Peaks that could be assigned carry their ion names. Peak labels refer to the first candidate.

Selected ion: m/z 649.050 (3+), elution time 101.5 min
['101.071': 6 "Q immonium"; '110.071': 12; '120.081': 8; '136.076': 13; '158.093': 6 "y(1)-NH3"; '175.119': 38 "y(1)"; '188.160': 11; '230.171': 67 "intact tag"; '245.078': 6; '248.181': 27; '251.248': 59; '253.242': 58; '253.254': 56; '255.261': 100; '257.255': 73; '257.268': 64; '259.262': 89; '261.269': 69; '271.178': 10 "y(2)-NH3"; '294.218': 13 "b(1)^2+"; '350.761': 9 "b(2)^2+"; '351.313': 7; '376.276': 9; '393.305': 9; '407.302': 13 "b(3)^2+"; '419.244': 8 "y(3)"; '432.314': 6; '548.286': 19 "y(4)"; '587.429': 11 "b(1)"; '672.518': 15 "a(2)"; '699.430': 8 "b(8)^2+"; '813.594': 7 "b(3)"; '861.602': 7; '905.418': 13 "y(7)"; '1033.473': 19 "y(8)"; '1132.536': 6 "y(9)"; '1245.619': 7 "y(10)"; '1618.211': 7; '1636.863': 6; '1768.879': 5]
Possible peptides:
* (+229.16)-K(+229.16)LLVQNQDEMLR | 0.99
Mods: a TMT 6/10/11-plex tag on the N-terminus and a TMT 6/10/11-plex tag on K1
Formula: C79[13C]8H151N21[15N]2O24S
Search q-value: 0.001
Protein match: ADP/ATP translocase (MGAL_10B012675, A0A8B6GV47)
Location: 32-43
Termini: one end was not made by the enzyme
Order not fixed by the main ion series: N6-D8, M10-L11

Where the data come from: This sample is of Mytilus galloprovincialis origin. Conditions of this sample: material: oocytes; multiplexed conditions: seawater control, DMSO 1.5 M, ethylene glycol 1.5 M, each cryoprotectant with flash freezing or monitored slow freezing; fraction: 6. Protein cleavage by trypsin. Analysis was carried out on LTQ Orbitrap Elite.